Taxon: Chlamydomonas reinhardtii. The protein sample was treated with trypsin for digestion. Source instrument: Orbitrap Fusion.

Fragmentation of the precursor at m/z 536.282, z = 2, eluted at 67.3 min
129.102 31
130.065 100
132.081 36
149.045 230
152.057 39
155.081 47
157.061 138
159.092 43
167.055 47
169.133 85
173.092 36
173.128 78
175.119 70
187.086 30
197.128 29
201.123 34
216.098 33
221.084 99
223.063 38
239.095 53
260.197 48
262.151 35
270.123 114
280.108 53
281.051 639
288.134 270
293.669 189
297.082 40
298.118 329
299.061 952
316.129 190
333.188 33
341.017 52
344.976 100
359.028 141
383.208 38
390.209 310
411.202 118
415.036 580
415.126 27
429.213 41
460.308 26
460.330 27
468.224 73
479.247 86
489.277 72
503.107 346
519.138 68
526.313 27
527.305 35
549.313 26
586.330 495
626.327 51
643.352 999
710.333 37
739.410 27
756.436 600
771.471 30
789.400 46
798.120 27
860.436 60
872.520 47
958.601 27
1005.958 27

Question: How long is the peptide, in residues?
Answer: 10 residues long.

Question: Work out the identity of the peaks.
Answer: 175.119 = y1 +R, 262.151 = y2 +S, 333.188 = y3 +A, 390.209 = y4 +G, 489.277 = y5 +V, 586.330 = y6 +P, 293.669 = y6^2, 643.352 = y7 +G, 756.436 = y8 +L, 316.129 = b2 +EW, 429.213 = b3 +L, 626.327 = y7-NH3, 739.410 = y8-NH3, 298.118 = b2-H2O, 411.202 = b3-H2O, 468.224 = b4-H2O, 288.134 = a2, 155.081 = internal GP, 169.133 = internal PV-CO, 197.128 = internal PV, 216.098 = internal GAS, 159.092 = imm(W)

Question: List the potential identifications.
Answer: EWLGPVGASR (very strong, 99%)

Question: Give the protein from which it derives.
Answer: Protein kinase domain-containing protein (CHLRE_10g455000v5, A0A2K3DBF5), residues 12 to 21; it is shared, with other genes numbering 2.

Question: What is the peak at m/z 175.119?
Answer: It is y1 at m/z 175.119: the last residue (R), charge 1+.